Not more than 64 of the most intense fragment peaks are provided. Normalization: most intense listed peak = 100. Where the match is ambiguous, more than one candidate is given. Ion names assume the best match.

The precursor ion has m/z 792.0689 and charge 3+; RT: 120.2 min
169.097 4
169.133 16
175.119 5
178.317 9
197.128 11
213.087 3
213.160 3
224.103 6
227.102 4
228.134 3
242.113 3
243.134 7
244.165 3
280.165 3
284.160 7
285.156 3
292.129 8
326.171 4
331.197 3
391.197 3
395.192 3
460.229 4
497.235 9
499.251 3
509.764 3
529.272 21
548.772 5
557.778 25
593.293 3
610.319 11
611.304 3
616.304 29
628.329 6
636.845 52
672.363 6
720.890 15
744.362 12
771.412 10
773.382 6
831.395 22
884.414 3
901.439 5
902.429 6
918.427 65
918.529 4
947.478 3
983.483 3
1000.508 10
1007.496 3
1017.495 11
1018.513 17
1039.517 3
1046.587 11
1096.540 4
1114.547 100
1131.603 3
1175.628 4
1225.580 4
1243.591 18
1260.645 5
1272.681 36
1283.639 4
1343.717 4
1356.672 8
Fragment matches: 169.133 = int. PV-28; 175.119 = y1; 197.128 = int. PV; 213.087 = b2-18; 213.160 = int. VL; 227.102 = int. EP; 228.134 = int. LN; 243.134 = int. LE; 284.160 = int. PVS; 285.156 = int. LNG; 292.129 = int. YQ; 326.171 = b3-18; 391.197 = int. YQV; 497.235 = b5-18; 499.251 = int. PVSSQ; 529.272 = y4; 548.772 = y10-18(2+); 557.778 = y10(2+); 610.319 = b6-18; 611.304 = b6-17; 616.304 = y5; 628.329 = b6; 744.362 = y6; 773.382 = b7-18; 831.395 = y7; 901.439 = b8-18; 902.429 = b8-17; 918.427 = y8; 1000.508 = b9-18; 1007.496 = y18-17(2+); 1017.495 = y9; 1018.513 = b9; 1096.540 = y10-18; 1114.547 = y10; 1131.603 = b10; 1225.580 = y11-18; 1243.591 = y11; 1260.645 = b11; 1356.672 = y12
Best candidate: ETLNGLYQVLEPVSSQSPQER
P(correct): 0.99
Competing matches: n/a
PTMs: none | Elemental formula: C102H164N28O37 | Theoretical neutral mass: 2373.1812 Da | Error: +1.5 ppm | Observed mass: 2373.185 Da

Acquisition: Protein cleavage by trypsin. Which fragmentation method? HCD.